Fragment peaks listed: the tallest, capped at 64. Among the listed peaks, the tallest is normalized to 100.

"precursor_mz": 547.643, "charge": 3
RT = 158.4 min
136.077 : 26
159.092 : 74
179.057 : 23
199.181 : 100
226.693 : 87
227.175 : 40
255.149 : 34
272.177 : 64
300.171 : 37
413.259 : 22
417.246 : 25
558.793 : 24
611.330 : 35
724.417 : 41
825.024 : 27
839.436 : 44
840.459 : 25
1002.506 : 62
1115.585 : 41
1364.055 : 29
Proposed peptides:
1. LLWLLYDLGHLER (99%)
Mods: none
Molecular formula: C79H121N19O19
Theoretical neutral mass: 1639.9086 Da
Intensity explained: 71%
Protein's organism: Homo sapiens
Annotation: 136.077 is immonium Y, 159.092 is immonium W, 199.181 is a2, 227.175 is b2, 272.177 is internal LW-28, 300.171 is internal LW, 413.259 is b3, 417.246 is y3, 611.330 is y5, 724.417 is y6, 839.436 is y7, 1002.506 is y8, 1115.585 is y9

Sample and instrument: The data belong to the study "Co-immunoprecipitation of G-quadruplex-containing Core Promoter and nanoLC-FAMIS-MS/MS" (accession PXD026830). organism=Homo sapiens. Recorded for this sample: strain: HEK293T; material: nuclear extract; extract: pull-down with biotinylated G4-containing core promoter DNA; treatment: TMPyP4; dose: 20 µM. Digestion protease: trypsin. Spectra were acquired by HCD fragmentation; the instrument was Orbitrap Exploris 480.